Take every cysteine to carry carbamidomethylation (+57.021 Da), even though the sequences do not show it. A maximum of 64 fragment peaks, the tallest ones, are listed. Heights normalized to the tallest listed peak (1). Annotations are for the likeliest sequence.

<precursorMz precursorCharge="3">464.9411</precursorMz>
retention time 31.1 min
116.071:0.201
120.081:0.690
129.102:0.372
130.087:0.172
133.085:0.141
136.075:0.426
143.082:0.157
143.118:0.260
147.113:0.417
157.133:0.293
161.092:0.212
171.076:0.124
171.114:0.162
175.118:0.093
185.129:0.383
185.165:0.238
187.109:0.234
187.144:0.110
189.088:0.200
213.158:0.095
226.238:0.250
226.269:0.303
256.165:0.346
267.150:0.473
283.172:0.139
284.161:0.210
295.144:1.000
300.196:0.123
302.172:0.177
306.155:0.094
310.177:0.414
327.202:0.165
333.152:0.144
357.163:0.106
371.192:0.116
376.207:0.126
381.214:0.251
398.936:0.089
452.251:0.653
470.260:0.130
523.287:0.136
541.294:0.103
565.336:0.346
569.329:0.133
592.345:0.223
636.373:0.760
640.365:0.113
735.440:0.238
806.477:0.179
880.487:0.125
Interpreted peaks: 147.113 [y(1) +K] | 310.177 [y(2) +Y] | 381.214 [y(3) +A] | 452.251 [y(4) +A] | 565.336 [y(5) +L] | 283.172 [y(5)(2+)] | 636.373 [y(6) +A] | 735.440 [y(7) +V] | 806.477 [y(8) +A] | 189.088 [b(2) +ST] | 302.172 [b(3) +L] | 129.102 [y(1)-H2O] | 130.087 [y(1)-NH3] | 171.076 [b(2)-H2O] | 284.161 [b(3)-H2O] | 470.260 [b(5)-H2O] | 569.329 [b(6)-H2O] | 640.365 [b(7)-H2O] | 161.092 [a(2)] | 143.082 [AA internal] | 143.118 [VA-CO internal] | 157.133 [AL-CO internal] | 171.114 [VA internal] | 185.129 [AL internal] | 185.165 [LV-CO internal] | 187.109 [VS internal] | 213.158 [LV internal] | 256.165 [ALA internal] | 327.202 [ALAA internal] | 136.075 [immonium Y]
Putative peptide: STLVSVAVALAAYK
Confidence: 99%
Competing matches: -
Molecular formula: C64H109N15O19 | Calculated monoisotopic mass: 1391.8024 Da | Error: -0.7 ppm | Explained intensity: 63% | Backbone bonds with an ion: 10 of 13 | Order taken from the database: S1-T2, V4-V6

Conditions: Proteolysis: trypsin. For these measurements the instrument was Orbitrap Exploris 480.